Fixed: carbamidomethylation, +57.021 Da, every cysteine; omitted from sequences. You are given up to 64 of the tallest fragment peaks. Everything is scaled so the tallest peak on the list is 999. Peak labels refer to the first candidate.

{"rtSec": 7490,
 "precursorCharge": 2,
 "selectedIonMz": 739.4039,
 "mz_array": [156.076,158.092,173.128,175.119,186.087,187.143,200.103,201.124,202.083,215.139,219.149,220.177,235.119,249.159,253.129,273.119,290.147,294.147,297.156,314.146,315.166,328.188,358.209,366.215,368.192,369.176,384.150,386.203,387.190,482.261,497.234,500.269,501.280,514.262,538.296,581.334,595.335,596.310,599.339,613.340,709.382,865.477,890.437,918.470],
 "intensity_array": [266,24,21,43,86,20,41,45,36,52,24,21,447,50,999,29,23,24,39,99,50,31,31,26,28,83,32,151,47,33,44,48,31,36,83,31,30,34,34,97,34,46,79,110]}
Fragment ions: y2 at 253.129, y2-H2O at 235.119, y1 at 156.076, b4 at 386.203, int. NAQ at 314.146, int. NA at 186.087, y5 at 538.296, b4-NH3 at 369.176, b3 at 315.166, int. DVTA at 387.190, y8 at 865.477, b2 at 201.124, b5-NH3 at 497.234, int. AQ at 200.103, b3-H2O at 297.156, int. SN at 202.083, b5 at 514.262, b7-NH3 at 709.382, a4 at 358.209, int. VID at 328.188, int. SNA at 273.119, b4-H2O at 368.192, y3 at 366.215, int. NA-CO at 158.092, a2 at 173.128
Putative peptide: LSNAQVIDVTAIPH
Probability correct: 0.99
Molecular formula: C65H108N18O21
Calculated monoisotopic mass: 1476.7936 Da
Error: -0.3 ppm
Bonds covered: 9 of 13
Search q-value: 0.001
Neutral mass: 1476.793 Da
Peptide ends: one end was not made by the enzyme
Order not shown by the fragments: L1-S2, I7-V9, T10-A11

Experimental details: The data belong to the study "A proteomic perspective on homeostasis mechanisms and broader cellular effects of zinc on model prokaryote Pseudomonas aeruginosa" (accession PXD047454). Source species: Pseudomonas aeruginosa PAO1. Sample details: material: cells; medium: M9 minimal medium; time: 16 h (mid-log phase). Digestion protease: trypsin. Acquisition was done on Q Exactive.